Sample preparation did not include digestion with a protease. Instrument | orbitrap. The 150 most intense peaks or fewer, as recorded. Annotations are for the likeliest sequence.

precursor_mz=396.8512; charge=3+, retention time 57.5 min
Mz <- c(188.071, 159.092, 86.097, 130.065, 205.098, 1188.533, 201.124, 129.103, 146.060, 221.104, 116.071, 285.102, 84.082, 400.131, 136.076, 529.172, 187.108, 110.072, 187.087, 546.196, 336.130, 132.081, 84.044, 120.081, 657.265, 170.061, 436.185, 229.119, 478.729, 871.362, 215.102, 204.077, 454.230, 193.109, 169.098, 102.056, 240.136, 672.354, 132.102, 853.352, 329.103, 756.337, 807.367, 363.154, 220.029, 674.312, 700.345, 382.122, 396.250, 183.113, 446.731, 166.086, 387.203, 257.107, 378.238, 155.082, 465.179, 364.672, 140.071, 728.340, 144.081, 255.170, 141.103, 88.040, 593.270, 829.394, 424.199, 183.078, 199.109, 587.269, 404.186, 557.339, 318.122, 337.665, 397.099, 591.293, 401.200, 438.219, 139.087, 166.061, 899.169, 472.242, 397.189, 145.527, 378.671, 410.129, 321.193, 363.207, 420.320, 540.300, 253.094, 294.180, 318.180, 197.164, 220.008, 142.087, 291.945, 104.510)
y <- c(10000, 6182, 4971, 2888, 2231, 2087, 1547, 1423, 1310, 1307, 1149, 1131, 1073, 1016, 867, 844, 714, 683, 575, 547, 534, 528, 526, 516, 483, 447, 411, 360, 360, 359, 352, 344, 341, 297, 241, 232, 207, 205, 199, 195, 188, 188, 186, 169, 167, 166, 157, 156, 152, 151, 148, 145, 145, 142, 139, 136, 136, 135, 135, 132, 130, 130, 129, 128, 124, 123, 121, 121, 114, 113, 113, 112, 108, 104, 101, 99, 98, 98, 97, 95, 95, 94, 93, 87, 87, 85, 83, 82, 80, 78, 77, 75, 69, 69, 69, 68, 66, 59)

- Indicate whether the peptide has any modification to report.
  Yes, it carries oxidation on M1.

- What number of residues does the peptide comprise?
  The peptide has 9 residues.

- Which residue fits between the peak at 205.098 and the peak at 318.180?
  Taking the difference yields 113.082, in agreement with leucine or isoleucine (L/I), residue mass 113.084.

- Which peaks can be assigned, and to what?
  y1 +W 205.098, y2 +L 318.180, b2 +M(ox)H 285.102, b3 +D 400.131, b4 +E 529.172, b5 +K 657.265, b6 +V 756.337, b6^2 378.671, b7 +D 871.362, b7^2 436.185, y1-18 187.087, b2-64 221.104, b3-64 336.130, b3-18 382.122, b5-64 593.270, b7-64 807.367, b7-18 853.352, a2 257.107, a6 728.340, precursor 1188.533, internal DEKV 472.242, Imm-E-18 84.044, Imm-K-17 84.082, Imm-L/I 86.097, Imm-D 88.040, Imm-E 102.056, Imm-H 110.072, Imm-W 159.092

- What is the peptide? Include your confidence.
  M(ox)HDEKVDLW
Posterior probability: 99%

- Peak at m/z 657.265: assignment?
  m/z 657.265, ion b5, the first 5 residues (MHDEK), charge 1+.

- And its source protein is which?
  Aurora kinase A (AURKA, O14965), residues 305 to 313.

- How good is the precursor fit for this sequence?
  Calculated m/z: 396.8500; error: +3.1 ppm.